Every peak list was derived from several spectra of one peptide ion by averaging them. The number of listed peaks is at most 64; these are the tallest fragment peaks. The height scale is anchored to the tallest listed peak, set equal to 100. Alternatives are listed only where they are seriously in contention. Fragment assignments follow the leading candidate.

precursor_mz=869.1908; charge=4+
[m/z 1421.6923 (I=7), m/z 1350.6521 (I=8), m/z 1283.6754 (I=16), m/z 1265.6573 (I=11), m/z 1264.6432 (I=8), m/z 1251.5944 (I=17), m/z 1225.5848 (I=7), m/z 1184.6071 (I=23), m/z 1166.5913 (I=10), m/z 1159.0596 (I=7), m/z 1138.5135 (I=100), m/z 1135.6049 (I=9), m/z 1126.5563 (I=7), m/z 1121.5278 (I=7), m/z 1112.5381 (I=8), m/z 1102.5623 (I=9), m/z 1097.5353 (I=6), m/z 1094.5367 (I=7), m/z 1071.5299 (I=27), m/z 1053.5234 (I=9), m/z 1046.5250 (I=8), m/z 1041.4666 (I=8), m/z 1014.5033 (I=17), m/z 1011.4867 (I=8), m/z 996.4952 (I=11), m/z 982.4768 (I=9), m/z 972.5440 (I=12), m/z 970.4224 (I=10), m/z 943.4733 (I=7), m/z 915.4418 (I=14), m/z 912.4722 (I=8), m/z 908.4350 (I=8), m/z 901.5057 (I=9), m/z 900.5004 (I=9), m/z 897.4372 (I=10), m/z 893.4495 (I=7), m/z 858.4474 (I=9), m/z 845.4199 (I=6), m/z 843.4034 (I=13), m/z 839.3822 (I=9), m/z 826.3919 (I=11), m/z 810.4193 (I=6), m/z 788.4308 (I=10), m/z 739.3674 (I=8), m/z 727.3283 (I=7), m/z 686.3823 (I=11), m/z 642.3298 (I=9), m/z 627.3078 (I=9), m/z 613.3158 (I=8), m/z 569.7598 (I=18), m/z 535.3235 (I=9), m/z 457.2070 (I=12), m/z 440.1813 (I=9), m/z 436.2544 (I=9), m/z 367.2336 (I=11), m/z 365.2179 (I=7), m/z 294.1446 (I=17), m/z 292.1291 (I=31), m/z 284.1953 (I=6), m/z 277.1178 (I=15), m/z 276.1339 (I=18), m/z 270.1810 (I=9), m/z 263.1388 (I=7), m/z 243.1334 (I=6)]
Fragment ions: y_6 (839.3822) | y_7 (970.4224) | y_8 (1041.4666) | y_9 (1138.5135) | y_9++ (569.7598) | y_10 (1251.5944) | y_11 (1350.6521) | y_12 (1421.6923) | b_9 (843.4034) | b_11-H2O (1011.4867) | b_12-H2O (1112.5381) | int. VAV (270.1810) | int. AVL (284.1953) | int. PAPV (365.2179) | int. PVAV (367.2336) | int. PAPVA (436.2544) | int. PAPVAV (535.3235)
Peptide: VAAGMANDLVSTIC[Carbamidomethyl]LATPAPVAVLPAMNQQMYR
Match probability: 90%
Competing matches: n/a
PTMs: carbamidomethylation on C14
From protein: Coenzyme A biosynthesis bifunctional protein CoaBC (coaBC, P0ABQ0)
Position in protein: 98-130
Protein's organism: Escherichia coli
Order taken from the database: V1-L9, V10-V21, N28-R33

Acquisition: Sample organism: Escherichia coli. Fragmentation method: HCD.